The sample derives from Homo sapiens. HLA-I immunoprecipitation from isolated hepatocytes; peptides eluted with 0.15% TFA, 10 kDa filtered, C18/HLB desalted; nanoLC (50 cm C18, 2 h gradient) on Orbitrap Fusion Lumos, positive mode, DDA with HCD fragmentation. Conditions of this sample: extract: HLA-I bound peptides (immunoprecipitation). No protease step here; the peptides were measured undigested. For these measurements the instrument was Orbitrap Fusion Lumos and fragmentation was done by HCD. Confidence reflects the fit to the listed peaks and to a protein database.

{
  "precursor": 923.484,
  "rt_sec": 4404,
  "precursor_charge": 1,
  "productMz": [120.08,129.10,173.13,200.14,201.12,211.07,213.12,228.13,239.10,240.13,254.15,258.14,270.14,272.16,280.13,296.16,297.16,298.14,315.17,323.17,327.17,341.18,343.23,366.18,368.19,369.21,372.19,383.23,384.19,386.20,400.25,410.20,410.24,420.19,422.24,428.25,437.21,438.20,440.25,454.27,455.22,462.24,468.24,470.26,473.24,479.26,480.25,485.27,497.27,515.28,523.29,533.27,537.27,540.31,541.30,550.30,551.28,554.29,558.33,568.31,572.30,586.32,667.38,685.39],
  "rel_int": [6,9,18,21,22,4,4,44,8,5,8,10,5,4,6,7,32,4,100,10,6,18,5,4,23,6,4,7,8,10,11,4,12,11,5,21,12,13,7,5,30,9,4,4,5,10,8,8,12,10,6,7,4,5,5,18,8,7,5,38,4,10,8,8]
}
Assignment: SINLSAVGY
Match confidence: near certain
Modified residues: none; Molecular formula: C41H66N10O14; Calculated mass: 922.4760 Da; Explained intensity: 49%; Cleavages seen: 6 of 8; Organism: Homo sapiens; Residues whose order the peaks leave open: S1-I2, G8-Y9
Assignments:
y2 239.10
b2 201.12
b3 315.17
b4 428.25
b5 515.28
b6 586.32
b7 685.39
b4-H2O 410.24
b5-H2O 497.27
b6-H2O 568.31
b7-H2O 667.38
a2 173.13
a4 400.25
a6 558.33
internal AVG 228.13
internal SAV-H2O 240.13
internal LSA-H2O 254.15
internal SAV 258.14
internal LSA 272.16
internal NLSA 386.20